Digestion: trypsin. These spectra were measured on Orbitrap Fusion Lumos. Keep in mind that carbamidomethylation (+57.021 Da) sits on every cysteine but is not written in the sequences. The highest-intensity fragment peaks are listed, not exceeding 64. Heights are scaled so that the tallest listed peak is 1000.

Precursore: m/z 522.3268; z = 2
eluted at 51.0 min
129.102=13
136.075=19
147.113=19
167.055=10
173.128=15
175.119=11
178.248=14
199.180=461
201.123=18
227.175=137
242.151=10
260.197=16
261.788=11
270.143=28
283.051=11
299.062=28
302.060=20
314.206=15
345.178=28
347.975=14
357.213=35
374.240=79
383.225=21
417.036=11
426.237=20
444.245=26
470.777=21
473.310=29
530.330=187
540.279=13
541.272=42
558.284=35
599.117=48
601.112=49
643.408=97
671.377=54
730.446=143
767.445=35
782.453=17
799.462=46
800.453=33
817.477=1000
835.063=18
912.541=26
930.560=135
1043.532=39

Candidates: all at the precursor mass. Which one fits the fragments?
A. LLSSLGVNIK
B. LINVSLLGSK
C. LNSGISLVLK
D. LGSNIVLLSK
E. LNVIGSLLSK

LLSSLGVNIK (A).

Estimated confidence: 0.99
Matched peaks:
129.102 → y1-H2O
147.113 → y1
173.128 → int(LS-CO)
199.180 → a2
201.123 → int(LS)
227.175 → b2
260.197 → y2
314.206 → b3
345.178 → int(SSLG)
357.213 → y3-NH3
374.240 → y3
383.225 → b4-H2O
473.310 → y4
530.330 → y5
643.408 → y6
730.446 → y7
799.462 → y8-H2O
800.453 → y8-NH3
817.477 → y8
930.560 → y9